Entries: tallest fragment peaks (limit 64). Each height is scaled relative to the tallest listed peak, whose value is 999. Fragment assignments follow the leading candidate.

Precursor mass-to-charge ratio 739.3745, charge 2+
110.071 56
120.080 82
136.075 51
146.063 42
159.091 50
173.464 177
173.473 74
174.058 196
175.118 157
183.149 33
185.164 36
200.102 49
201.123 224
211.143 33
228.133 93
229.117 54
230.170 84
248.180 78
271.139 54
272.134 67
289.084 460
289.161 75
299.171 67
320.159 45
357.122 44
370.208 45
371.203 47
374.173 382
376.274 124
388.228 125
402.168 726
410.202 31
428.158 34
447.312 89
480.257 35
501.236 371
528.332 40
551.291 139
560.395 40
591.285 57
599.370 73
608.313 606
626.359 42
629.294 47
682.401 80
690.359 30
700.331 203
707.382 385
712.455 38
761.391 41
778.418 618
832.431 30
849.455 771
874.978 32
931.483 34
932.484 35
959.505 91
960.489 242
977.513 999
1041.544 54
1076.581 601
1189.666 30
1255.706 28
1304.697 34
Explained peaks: y1 = 175.118, y2 = 289.161, y3 = 388.228, y4 = 551.291, y5 = 608.313, y6 = 707.382, y7 = 778.418, y8 = 849.455, y9 = 977.513, y10 = 1076.581, y11 = 1189.666, y12 = 1304.697, b1 = 174.058, b2 = 289.084, b3 = 402.168, b4 = 501.236, b5 = 629.294, b6 = 700.331, y2-NH3 = 272.134, y3-NH3 = 371.203, y5-NH3 = 591.285, y6-NH3 = 690.359, y7-NH3 = 761.391, y8-NH3 = 832.431, y9-NH3 = 960.489, a1 = 146.063, a3 = 374.173, int QA = 200.102, int DI-CO = 201.123, int VQ = 228.133, int DI = 229.117, int QAA = 271.139, int VQA = 299.171, int VGY = 320.159, int VQAA = 370.208, immonium Y = 136.075
Call: (ac)-MDIVQAAVGYVNR
Probability correct: 99%
Elemental formula: C64H104N18O20S | Precursor error: -3.4 ppm | Explained intensity: 83% | Bonds covered: 12 of 12 | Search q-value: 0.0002 | From protein: Vacuolar protein sorting-associated protein 45 (CTHT_0023980, G0S539) | Residues: 1-13 | Protein's organism: Chaetomium thermophilum | Order not fixed by the main ion series: none

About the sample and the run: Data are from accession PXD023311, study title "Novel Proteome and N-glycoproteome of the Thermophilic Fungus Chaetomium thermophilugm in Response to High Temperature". Source organism: Thermochaetoides thermophila. Sample conditions: strain: CGMCC 3.17990; material: mycelium; medium: CCM medium; time: 3 days growth; temperature: 30, 50 and 55 °C mixed in one TMT set; fraction: 14. Peptides were produced with trypsin as the protease. Tandem mass spectra were obtained on Q Exactive Plus by means of HCD fragmentation.